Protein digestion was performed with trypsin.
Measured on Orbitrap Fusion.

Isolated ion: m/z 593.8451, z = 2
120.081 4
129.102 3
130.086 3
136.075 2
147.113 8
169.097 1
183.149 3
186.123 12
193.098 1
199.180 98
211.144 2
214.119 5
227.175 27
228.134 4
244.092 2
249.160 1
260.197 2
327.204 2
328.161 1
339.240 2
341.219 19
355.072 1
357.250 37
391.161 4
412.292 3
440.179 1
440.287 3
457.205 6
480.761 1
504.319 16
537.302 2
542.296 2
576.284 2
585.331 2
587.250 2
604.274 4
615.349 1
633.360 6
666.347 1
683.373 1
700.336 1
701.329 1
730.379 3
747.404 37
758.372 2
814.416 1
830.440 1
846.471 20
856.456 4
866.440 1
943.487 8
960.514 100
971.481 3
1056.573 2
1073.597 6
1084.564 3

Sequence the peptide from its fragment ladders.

A precursor at m/z 593.8451 with charge 2+ means a neutral mass of 1185.676 Da.

Start at 19.018 (water plus a proton) and follow the y series from the C-terminus:
y1 147.113: +128.095 = K
y2 260.197: +113.084 = L/I
y3 357.250: +97.053 = P
y4 504.319: +147.069 = F
y5 633.360: +129.041 = E
y6 747.404: +114.044 = N
y7 846.471: +99.067 = V
y8 960.514: +114.043 = N
y9 1073.597: +113.083 = L/I
Spacing between the final y ion and MH+: 113.09 = L/I

From the N-terminus, the b series, with one proton (1.007) as its origin:
b2 227.175: +226.168 = tentatively L/I + L/I
b3 341.219: +114.044 = N
b4 440.287: +99.068 = V
b6 683.373: +243.086 = a gap that may be D + Q, or E + N, or G + W (this step gives no order)
b7 830.440: +147.067 = F
Whole peptide (MH+, less water) minus the last b ion: 338.23 = a gap, left open

LINVNEFPIK is the matched peptide, and its calculated mass is 1185.676 Da. The mass differences alone cannot distinguish L from I.

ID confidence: high, 99%
Fragment ions: 147.113 is y1; 260.197 is y2; 357.250 is y3; 504.319 is y4; 633.360 is y5; 747.404 is y6; 846.471 is y7; 960.514 is y8; 480.761 is y8++; 1073.597 is y9; 537.302 is y9++; 227.175 is b2; 341.219 is b3; 440.287 is b4; 683.373 is b6; 830.440 is b7; 129.102 is y1-H2O; 130.086 is y1-NH3; 339.240 is y3-H2O; 615.349 is y5-H2O; 730.379 is y6-NH3; 943.487 is y8-NH3; 1056.573 is y9-NH3; 666.347 is b6-NH3; 199.180 is a2; 412.292 is a4; 585.331 is precursor-NH3++; 183.149 is int PI-CO; 186.123 is int NV-CO; 211.144 is int PI; 214.119 is int NV; 228.134 is int IN; 244.092 is int NE; 327.204 is int INV; 328.161 is int NVN; 391.161 is int NEF; 457.205 is int NVNE; 120.081 is F immonium